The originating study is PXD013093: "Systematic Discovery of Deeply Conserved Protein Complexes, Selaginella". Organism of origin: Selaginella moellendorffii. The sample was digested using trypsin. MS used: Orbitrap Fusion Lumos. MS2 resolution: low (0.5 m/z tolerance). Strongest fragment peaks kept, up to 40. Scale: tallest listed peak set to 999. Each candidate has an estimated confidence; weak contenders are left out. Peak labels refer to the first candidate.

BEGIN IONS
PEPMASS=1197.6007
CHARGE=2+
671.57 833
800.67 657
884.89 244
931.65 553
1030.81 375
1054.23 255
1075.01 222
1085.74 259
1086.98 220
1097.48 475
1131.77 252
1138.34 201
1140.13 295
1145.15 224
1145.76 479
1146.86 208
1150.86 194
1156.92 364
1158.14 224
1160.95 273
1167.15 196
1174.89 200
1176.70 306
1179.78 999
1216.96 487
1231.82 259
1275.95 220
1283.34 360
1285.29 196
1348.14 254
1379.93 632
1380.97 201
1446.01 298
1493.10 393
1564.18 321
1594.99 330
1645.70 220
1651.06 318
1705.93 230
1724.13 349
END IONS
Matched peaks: y6 = 671.57 | y7 +E = 800.67 | y8 +M = 931.65 | y9 +V = 1030.81 | y10 +D = 1145.76 | y11 +A = 1216.96 | y12 +Y = 1379.93 | y13 +L = 1493.10 | y14 +A = 1564.18 | y15 +S = 1651.06 | b15 = 1594.99 | b16 +E = 1724.13 | b11-H2O = 1160.95 | b12-H2O = 1231.82 | b14-H2O = 1446.01 | a11 = 1150.86 | y10 iso1 = 1146.86 | y12 iso1 = 1380.97
Proposed peptide: EMASVLLSALYADVMEPDQLAK (confidence 90%)
Mods: none
Molecular formula: C105H172N24O35S2
Precursor mass error: +0.4 ppm
Matched intensity: 53%
Bond coverage: 10 of 21
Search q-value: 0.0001
Measured neutral mass: 2393.187 Da